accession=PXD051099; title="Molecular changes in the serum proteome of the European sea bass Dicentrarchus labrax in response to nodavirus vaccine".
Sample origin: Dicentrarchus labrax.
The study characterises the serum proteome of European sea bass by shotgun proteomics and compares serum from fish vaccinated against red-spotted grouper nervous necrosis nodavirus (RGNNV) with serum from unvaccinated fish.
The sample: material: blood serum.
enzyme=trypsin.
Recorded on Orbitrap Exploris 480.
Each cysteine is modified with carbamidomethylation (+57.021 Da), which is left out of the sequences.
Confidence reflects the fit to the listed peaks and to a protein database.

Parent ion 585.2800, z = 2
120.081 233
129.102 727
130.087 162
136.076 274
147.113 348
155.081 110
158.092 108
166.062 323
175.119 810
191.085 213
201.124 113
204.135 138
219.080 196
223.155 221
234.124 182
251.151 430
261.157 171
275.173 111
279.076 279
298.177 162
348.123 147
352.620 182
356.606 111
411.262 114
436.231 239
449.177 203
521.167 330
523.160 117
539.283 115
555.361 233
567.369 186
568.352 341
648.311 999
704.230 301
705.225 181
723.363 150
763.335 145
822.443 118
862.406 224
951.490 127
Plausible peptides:
1) M(+15.99)AEVEGYINK, probability 0.99
Modified residues: oxidation on M1; Elemental formula: C50H80N12O18S; Error: +1.7 ppm; Bonds covered: 5 of 9; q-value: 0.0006; From protein: Serpin domain-containing protein (LOC127368456, A0A8C4H2Q1); Position in protein: 277-286; Organism: Dicentrarchus labrax; Neutral mass: 1168.545 Da
Annotation: {"y1-H2O+": 129.102, "y1-NH3+": 130.087, "imm. Y": 136.076, "y1+": 147.113, "b2-CH4SO+": 155.081, "a2+": 191.085, "b2+": 219.080, "y2+": 261.157, "b3+": 348.123, "y6+": 723.363, "y7+": 822.443, "y8+": 951.490}